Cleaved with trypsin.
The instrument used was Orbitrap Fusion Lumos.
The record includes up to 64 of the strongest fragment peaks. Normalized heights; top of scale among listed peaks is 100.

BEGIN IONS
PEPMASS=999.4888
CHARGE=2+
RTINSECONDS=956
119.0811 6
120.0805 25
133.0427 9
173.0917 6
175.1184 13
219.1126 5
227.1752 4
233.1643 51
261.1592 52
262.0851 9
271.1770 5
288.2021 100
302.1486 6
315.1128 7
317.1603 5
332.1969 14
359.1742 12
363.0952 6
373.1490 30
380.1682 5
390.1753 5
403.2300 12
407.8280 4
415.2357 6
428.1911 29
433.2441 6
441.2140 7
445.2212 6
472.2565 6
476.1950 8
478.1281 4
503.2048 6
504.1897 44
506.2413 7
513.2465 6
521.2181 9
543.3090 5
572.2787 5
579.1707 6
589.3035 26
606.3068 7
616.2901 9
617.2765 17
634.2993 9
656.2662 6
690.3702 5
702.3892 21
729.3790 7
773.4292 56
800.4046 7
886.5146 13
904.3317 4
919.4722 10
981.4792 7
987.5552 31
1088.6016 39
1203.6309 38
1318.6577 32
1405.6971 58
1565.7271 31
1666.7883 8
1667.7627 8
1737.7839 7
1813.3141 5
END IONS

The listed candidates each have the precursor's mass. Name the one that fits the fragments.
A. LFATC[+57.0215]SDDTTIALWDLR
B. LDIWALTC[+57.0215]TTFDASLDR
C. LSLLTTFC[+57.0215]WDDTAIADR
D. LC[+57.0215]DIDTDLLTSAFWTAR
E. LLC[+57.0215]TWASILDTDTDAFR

A (LFATC[+57.0215]SDDTTIALWDLR). Ion types: b and y; matched: 18 for A, 3 for B, 1 for C, 1 for D and 2 for E.

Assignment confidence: 99%
Peaks accounted for: imm(F) at 120.0805, imm(C(cam)) at 133.0427, internal AT at 173.0917, y1+ at 175.1184, internal FA at 219.1126, a2+ at 233.1643, b2+ at 261.1592, internal TC[+57.0215] at 262.0851, y2-NH3+ at 271.1770, y2+ at 288.2021, b3+ at 332.1969, internal C[+57.0215]SD at 363.0952, y3+ at 403.2300, b4-H2O+ at 415.2357, b4+ at 433.2441, y4-NH3+ at 572.2787, y4+ at 589.3035, y5+ at 702.3892, y6+ at 773.4292, y7+ at 886.5146, y8+ at 987.5552, y9+ at 1088.6016, y10+ at 1203.6309, y11+ at 1318.6577, y12+ at 1405.6971, y13+ at 1565.7271, y14+ at 1666.7883, y15+ at 1737.7839